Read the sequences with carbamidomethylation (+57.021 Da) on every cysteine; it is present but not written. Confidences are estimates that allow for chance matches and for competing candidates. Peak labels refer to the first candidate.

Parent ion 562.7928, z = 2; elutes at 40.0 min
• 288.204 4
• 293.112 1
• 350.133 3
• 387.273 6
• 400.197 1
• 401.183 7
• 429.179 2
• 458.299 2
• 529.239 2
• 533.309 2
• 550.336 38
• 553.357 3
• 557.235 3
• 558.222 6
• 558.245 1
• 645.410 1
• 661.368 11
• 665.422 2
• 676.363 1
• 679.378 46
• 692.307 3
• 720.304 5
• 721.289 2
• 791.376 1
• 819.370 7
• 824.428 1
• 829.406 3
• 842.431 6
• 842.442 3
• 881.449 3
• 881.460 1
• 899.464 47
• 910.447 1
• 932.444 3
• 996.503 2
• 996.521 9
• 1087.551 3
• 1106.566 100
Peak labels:
288.204  y2 +LR
387.273  y3 +V
550.336  y4 +Y
679.378  y5 +E
842.442  y6 +Y
899.464  y7 +G
996.521  y8 +P
533.309  y4-NH3
661.368  y5-H2O
824.428  y6-H2O
881.449  y7-H2O
429.179  b4-NH3
557.235  b5-H2O
558.222  b5-NH3
720.304  b6-H2O
721.289  b6-NH3
819.370  b7-H2O
293.112  internal YE
350.133  internal GYE
Rank 1: QPGYEYVLR
Reliability: 99%
Molecular formula: C52H77N13O15; Source protein: DUF4377 domain-containing protein (D1632_13640, A0A3M7LC77); Residues: 34-42; Neutral mass: 1123.571 Da

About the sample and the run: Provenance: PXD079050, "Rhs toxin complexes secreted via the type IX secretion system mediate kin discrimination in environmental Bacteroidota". Sample: Chryseobacterium nematophagum. Sample conditions: material: culture supernatant (secreted proteins); genotype: wild type; time: overnight culture; extract: TCA precipitation. Enzyme: trypsin. Spectra were acquired on timsTOF HT.